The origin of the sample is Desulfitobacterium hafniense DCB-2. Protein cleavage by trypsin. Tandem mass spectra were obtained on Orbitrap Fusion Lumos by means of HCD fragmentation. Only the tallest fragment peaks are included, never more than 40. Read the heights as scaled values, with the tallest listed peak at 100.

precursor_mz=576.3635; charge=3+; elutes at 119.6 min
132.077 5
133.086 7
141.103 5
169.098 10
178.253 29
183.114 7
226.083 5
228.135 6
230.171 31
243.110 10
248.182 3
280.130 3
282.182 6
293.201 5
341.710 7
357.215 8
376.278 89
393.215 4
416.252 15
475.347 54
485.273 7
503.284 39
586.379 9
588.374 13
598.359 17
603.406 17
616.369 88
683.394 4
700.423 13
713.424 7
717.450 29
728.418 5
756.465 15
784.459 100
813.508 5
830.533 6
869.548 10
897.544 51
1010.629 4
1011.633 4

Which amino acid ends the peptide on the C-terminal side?
K = lysine.

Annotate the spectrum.
376.278	y1
475.347	y2
603.406	y3
717.450	y4
830.533	y5
416.252	b1
503.284	b2
616.369	b3
713.424	b4
784.459	b5
897.544	b6
1010.629	b7
586.379	y3-NH3
700.423	y4-NH3
813.508	y5-NH3
485.273	b2-H2O
598.359	b3-H2O
588.374	a3
756.465	a5
869.548	a6
141.103	int PA-CO
169.098	int PA
228.135	int LN
243.110	int NQ
282.182	int IPA
230.171	tag ion
1011.633	b7+i

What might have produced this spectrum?
* [TMT6plex]-WSIPALLNQVK[TMT6plex] - confident, 99%